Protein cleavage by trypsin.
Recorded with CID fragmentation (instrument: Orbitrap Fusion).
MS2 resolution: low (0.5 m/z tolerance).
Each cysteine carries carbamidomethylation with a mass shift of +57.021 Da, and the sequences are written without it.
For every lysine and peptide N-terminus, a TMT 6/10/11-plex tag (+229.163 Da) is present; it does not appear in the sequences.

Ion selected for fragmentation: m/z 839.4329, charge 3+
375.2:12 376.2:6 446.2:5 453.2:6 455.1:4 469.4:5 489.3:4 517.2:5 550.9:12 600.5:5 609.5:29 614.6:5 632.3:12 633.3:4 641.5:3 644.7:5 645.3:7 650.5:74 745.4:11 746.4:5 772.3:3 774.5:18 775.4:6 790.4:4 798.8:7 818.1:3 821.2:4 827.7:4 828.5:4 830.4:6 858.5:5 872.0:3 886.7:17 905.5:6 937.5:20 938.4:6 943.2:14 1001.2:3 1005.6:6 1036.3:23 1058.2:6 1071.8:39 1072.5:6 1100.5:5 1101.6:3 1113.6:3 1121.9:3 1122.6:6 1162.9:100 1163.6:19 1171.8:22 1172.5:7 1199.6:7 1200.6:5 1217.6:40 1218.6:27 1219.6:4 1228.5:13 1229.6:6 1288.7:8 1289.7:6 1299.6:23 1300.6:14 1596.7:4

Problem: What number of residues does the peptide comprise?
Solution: Number of residues: 21.

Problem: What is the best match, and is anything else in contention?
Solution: GTTEGVYYQAPDFLLDAATVR
Confidence: high, 99%

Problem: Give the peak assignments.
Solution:
375.2  y3
446.2  y4
489.3  b3
517.2  y5
550.9  b8(2+)
609.5  y11(2+)
632.3  y6
633.3  y6+i
650.5  b10(2+)
745.4  y7
774.5  b6
775.4  b6+i
790.4  y14(2+)
858.5  y8
872.0  y15(2+)
886.7  b14(2+)
937.5  b7
938.4  b7+i
943.2  b15(2+)
1036.3  b17(2+)
1071.8  b18(2+)
1100.5  b8
1101.6  b8+i
1162.9  b20-H2O(2+)
1171.8  b20(2+)
1199.6  y11-H2O
1200.6  y11-H2O+i
1217.6  y11
1218.6  y11+i
1228.5  b9
1229.6  b9+i
1288.7  y12
1289.7  y12+i
1299.6  b10
1300.6  b10+i

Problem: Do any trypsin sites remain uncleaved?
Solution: It has none.